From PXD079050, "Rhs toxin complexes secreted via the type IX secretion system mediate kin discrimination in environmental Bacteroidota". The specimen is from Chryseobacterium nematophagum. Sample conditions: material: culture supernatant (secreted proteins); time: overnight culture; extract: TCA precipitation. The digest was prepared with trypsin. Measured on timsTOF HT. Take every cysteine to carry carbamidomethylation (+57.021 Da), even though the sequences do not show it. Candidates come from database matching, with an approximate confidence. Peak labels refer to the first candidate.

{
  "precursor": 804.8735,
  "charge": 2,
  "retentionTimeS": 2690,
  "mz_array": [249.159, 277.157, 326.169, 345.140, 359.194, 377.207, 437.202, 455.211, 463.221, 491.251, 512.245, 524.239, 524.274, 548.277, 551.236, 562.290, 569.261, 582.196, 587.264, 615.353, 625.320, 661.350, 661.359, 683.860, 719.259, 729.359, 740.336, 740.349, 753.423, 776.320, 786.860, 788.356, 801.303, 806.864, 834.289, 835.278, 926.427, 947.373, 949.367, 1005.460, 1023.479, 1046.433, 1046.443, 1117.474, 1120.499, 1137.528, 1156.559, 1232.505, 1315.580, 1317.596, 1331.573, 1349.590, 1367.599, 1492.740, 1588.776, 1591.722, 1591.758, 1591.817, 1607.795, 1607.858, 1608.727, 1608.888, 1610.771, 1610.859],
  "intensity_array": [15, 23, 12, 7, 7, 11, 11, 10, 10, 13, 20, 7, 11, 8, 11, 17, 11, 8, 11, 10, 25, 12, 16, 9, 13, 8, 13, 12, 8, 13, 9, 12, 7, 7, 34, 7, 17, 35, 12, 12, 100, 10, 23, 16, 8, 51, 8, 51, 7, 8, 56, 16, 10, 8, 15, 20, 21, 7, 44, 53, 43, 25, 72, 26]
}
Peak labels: [(326.169, "b3-NH3"), (345.140, "int(TEN)"), (359.194, "y3-H2O"), (377.207, "y3"), (455.211, "b4-NH3"), (512.245, "y8²⁺"), (524.274, "y4"), (569.261, "y9²⁺"), (625.320, "y5"), (740.349, "y6"), (926.427, "y7"), (1005.460, "y8-H2O"), (1023.479, "y8"), (1120.499, "y9-NH3"), (1137.528, "y9"), (1349.590, "y11-H2O"), (1367.599, "y11")]
Putative peptide: QLTENPWDTFETK
Match confidence: 90%
Modifications: none
Chemical formula: C72H105N17O25
Calculated monoisotopic mass: 1607.7468 Da
Share of listed intensity explained: 28%
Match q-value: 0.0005
Species: Chryseobacterium nematophagum
Measured neutral mass: 1607.732 Da